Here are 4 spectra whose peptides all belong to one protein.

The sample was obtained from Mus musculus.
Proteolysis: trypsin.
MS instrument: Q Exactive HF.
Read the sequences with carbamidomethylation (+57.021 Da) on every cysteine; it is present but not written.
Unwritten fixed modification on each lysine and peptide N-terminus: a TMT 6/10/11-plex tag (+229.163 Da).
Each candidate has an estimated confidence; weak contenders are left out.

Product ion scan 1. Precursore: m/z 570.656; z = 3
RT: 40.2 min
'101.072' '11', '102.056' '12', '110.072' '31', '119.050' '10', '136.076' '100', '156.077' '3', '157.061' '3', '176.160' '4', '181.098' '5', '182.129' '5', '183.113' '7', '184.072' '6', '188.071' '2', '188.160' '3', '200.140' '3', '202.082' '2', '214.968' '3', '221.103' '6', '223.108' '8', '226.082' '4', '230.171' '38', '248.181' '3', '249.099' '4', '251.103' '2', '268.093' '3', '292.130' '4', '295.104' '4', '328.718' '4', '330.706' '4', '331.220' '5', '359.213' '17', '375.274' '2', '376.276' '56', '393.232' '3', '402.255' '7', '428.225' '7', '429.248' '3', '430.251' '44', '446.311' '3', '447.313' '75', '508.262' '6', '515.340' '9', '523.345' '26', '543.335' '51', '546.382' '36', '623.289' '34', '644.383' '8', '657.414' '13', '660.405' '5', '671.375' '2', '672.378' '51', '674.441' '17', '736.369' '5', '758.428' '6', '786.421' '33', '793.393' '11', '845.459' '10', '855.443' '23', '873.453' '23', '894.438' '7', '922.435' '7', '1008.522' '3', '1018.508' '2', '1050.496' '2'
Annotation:
imm(Q) 101.072
imm(E) 102.056
imm(Y) 136.076
int. NS-H2O 184.072
int. NS 202.082
int. SY-CO 223.108
tag ion 230.171
int. SY 251.103
int. YQ 292.130
a1 331.220
b1 359.213
y1 376.276
a2 402.255
b2 430.251
y2 447.313
a3 515.340
b3 543.335
y3 546.382
a4 644.383
y4-NH3 657.414
b4 672.378
y4 674.441
a5 758.428
b5 786.421
a6 845.459
b6-H2O 855.443
b6 873.453
b7-H2O 1018.508
Possible peptides:
#1 EAIENSYQVAK: 0.99

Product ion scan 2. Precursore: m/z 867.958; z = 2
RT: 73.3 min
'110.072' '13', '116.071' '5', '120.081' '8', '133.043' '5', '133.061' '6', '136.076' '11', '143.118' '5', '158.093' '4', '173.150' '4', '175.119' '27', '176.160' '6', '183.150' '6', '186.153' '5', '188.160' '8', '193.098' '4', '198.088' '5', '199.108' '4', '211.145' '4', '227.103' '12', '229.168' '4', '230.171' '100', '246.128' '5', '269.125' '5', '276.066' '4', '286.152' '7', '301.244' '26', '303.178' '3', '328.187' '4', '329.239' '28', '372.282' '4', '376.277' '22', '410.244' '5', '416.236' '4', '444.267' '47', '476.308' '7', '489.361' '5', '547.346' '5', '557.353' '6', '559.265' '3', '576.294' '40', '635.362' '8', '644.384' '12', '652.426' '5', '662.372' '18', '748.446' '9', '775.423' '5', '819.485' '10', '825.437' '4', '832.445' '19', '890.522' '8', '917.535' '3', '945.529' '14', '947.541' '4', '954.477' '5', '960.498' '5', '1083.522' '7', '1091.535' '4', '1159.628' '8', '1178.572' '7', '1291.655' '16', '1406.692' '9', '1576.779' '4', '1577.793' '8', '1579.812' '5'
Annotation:
imm(C(cam)) 133.043
y1-NH3 158.093
y1 175.119
tag ion 230.171
int. DC 276.066
y2-NH3 286.152
a1 301.244
y2 303.178
int. LVD 328.187
b1 329.239
b2 444.267
b3 557.353
y4-NH3 559.265
y4 576.294
b4 644.384
b5 775.423
b6 832.445
a7 917.535
b7 945.529
y8 960.498
y9 1091.535
b9 1159.628
y10 1178.572
y11 1291.655
y12 1406.692
Possible peptides:
#1 VDISMGLVDCIQR: 0.99
Probable co-eluting peptide: VFADYEEYIK/2 at m/z 867.98, with y1 376.277, b2 476.308, y2 489.361, b3 547.346, y3 652.426, b4 662.372, b5 825.437, b6 954.477, b7 1083.522

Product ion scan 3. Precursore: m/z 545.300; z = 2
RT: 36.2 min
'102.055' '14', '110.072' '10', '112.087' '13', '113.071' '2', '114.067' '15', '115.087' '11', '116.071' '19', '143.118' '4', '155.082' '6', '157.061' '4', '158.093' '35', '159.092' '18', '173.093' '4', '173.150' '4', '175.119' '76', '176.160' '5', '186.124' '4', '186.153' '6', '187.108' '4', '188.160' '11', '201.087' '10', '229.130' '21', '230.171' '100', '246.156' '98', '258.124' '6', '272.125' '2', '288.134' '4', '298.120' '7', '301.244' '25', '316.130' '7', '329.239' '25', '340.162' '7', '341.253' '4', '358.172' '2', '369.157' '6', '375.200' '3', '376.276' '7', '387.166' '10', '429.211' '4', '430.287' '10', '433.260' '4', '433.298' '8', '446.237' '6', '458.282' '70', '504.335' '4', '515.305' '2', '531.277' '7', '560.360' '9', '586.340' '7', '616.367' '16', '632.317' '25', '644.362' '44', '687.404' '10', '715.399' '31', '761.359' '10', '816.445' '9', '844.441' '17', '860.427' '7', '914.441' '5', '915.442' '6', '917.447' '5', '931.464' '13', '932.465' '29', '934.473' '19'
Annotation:
imm(E) 102.055
imm(R-NH3) 112.087
y1-NH3 158.093
imm(W) 159.092
int. AE-CO 173.093
y1 175.119
int. AE 201.087
y2-NH3 229.130
tag ion 230.171
y2 246.156
int. WA 258.124
int. AEA 272.125
int. EW-CO 288.134
int. EW-H2O 298.120
a1 301.244
int. EW 316.130
b1 329.239
y3-NH3 358.172
int. EWA-H2O 369.157
y3 375.200
int. EWA 387.166
y4-NH3 429.211
a2 430.287
y4 446.237
b2 458.282
a3 616.367
y5 632.317
b3 644.362
a4 687.404
b4 715.399
y6 761.359
a5 816.445
b5 844.441
Possible peptides:
#1 VEWAEAR: 0.99

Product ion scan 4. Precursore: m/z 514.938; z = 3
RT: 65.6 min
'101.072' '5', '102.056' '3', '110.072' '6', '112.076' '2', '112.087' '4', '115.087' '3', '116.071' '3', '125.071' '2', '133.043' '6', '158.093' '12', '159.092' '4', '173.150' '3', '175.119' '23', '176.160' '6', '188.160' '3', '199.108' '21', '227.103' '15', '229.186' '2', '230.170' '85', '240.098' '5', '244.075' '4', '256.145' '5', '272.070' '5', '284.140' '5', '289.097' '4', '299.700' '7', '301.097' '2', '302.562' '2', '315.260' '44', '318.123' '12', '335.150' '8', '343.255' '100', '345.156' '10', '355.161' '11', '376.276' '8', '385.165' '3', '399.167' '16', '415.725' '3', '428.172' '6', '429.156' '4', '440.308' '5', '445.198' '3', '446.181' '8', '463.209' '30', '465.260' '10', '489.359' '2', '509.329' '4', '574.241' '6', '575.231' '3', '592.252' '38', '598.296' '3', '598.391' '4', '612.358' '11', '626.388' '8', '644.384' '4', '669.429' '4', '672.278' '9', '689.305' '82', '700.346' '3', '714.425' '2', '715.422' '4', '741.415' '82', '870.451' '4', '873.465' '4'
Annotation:
imm(Q) 101.072
imm(E) 102.056
imm(R-NH3) 112.087
imm(C(cam)) 133.043
y1-NH3 158.093
imm(W) 159.092
y1 175.119
int. PE-CO 199.108
int. PE 227.103
tag ion 230.170
int. PW-CO 256.145
int. PW 284.140
int. QC 289.097
a1 315.260
y2-NH3 318.123
y2 335.150
b1 343.255
y5²⁺ 345.156
int. PEQ 355.161
int. PWD 399.167
b2 440.308
y3-H2O 445.198
y3-NH3 446.181
y3 463.209
y4-H2O 574.241
y4-NH3 575.231
y4 592.252
a3 598.391
b3 626.388
y5-NH3 672.278
y5 689.305
b4 741.415
Possible peptides:
#1 LPWDIPEQCR: 0.99

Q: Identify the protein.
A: Carnitine O-palmitoyltransferase 1, muscle isoform (Cpt1b, Q924X2).

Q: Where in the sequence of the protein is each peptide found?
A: VDISMGLVDCIQR (77-89), VEWAEAR (390-396), LPWDIPEQCR (518-527), EAIENSYQVAK (528-538).

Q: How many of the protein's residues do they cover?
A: Sequence coverage: 41/772 residues, 5%.